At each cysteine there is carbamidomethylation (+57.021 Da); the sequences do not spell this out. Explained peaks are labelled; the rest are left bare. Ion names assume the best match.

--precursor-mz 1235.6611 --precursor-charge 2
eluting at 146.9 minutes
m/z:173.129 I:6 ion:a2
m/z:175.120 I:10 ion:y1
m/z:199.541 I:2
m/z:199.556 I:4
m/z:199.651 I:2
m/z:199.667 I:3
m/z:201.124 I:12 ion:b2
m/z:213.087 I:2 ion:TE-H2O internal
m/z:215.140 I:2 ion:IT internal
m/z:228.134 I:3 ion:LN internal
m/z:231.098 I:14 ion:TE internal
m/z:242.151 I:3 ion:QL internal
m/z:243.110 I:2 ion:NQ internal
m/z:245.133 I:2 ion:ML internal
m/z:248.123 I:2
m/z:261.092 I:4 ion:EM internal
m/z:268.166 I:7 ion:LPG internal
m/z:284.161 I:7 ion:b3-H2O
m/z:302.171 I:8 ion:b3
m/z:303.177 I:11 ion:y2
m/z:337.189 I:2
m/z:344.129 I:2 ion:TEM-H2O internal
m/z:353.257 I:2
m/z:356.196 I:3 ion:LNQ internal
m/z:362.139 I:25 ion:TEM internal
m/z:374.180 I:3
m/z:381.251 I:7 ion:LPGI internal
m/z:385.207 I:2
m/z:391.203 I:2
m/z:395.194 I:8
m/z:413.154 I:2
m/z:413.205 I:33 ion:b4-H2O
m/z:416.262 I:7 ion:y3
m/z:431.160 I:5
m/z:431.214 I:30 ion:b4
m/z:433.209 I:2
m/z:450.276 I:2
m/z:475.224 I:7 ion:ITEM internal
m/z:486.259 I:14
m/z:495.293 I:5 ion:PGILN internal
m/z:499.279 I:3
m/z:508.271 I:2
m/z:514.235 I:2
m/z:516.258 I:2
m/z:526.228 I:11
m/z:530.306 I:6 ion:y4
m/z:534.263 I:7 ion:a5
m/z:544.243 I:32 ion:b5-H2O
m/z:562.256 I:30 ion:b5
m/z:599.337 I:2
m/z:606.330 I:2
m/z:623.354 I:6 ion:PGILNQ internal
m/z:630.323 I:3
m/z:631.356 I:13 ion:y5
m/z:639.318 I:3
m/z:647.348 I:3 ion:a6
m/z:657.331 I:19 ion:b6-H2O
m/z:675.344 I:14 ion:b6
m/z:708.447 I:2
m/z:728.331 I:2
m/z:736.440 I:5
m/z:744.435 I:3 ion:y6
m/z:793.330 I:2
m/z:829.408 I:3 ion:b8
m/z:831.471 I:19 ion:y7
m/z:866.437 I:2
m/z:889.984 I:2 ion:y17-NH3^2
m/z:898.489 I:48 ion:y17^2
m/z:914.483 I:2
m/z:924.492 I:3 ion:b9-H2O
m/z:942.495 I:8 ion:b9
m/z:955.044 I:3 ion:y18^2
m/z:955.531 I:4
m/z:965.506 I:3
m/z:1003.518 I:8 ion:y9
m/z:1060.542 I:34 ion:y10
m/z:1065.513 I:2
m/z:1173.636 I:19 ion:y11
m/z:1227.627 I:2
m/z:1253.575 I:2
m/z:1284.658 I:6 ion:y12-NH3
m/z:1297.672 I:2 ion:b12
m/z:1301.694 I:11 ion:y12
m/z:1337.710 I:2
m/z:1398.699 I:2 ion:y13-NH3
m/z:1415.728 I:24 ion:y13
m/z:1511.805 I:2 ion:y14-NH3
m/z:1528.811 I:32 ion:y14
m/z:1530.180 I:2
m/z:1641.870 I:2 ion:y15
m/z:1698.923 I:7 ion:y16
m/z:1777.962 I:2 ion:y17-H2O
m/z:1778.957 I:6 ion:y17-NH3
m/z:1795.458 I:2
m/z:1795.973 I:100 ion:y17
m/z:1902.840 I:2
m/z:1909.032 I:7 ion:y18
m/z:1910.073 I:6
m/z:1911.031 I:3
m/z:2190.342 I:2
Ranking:
1. SITEMLPGILNQLGGDSLTNLQR (confident)
Modifications: none
Calculated monoisotopic mass: 2469.2897 Da
Error: +7.3 ppm
Explained intensity: 84%
Taxon: Nematostella vectensis
Precursor neutral mass: 2469.308 Da
Order not shown by the fragments: S1-I2, G15-D16

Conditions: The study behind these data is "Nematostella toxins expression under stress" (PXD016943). The sample is from Nematostella vectensis. Recorded for this sample: material: whole polyps (3 females pooled); strain: North Carolina population; treatment: control (20 °C, normal conditions). Protein cleavage by trypsin. The instrument in this experiment was Q Exactive; ions were fragmented by HCD.